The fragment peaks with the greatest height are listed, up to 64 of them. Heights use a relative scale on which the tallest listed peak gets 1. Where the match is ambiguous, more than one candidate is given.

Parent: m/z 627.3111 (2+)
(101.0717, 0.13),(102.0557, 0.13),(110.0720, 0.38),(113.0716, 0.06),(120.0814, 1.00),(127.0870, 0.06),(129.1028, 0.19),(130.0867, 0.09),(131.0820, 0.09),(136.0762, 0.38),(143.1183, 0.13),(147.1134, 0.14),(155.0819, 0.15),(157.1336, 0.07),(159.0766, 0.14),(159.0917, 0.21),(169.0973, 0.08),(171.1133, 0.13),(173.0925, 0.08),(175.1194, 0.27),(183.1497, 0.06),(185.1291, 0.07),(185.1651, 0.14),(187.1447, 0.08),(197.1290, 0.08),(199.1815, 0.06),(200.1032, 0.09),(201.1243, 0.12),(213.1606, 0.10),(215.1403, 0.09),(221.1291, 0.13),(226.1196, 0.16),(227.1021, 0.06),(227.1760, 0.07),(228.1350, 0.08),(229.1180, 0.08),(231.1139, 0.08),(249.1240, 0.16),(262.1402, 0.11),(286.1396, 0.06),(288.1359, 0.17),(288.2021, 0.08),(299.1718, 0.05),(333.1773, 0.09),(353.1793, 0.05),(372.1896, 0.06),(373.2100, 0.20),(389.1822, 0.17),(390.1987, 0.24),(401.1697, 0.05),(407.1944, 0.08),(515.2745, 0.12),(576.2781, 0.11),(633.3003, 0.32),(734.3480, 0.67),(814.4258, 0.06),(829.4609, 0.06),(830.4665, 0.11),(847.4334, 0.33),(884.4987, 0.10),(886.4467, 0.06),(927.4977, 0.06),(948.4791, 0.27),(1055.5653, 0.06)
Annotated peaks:
| m/z | ion |
|---|---|
| 147.1134 | y1 |
| 262.1402 | y2 |
| 333.1773 | y3 |
| 390.1987 | y4 |
| 576.2781 | y5 |
| 633.3003 | y6 |
| 734.3480 | y7 |
| 847.4334 | y8 |
| 948.4791 | y9 |
| 159.0766 | b2 |
| 407.1944 | b4 |
| 129.1028 | y1-H2O |
| 130.0867 | y1-NH3 |
| 372.1896 | y4-H2O |
| 288.1359 | b3-H2O |
| 389.1822 | b4-H2O |
| 131.0820 | a2 |
| 187.1447 | int. TI-CO |
| 197.1290 | int. TI-H2O |
| 215.1403 | int. TI |
| 221.1291 | int. TF-CO |
| 231.1139 | int. TF-H2O |
| 249.1240 | int. TF |
| 373.2100 | int. TITG |
| 120.0814 | Imm-F |
| 159.0917 | Imm-W |
Matches: {"GTFTITGWGADK": "99%"}
PTMs: none; Elemental formula: C57H84N14O18; Precursor mass error: -0.9 ppm; Intensity explained: 57%; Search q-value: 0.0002; From protein: Trypsin (sprT2, A0ABY3Z329); Measured neutral mass: 1252.608 Da; Order taken from the database: G1-T2

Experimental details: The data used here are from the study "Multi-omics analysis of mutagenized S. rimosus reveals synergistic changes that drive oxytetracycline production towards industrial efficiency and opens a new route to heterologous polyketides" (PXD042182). Origin (species): Streptomyces rimosus subsp. rimosus. Experimental condition: material: cells. Enzymatic digestion was performed using trypsin. These spectra were measured on Q Exactive HF. The peak lists were processed by MaxQuant, which moves fragments of known charge to their 1+ m/z.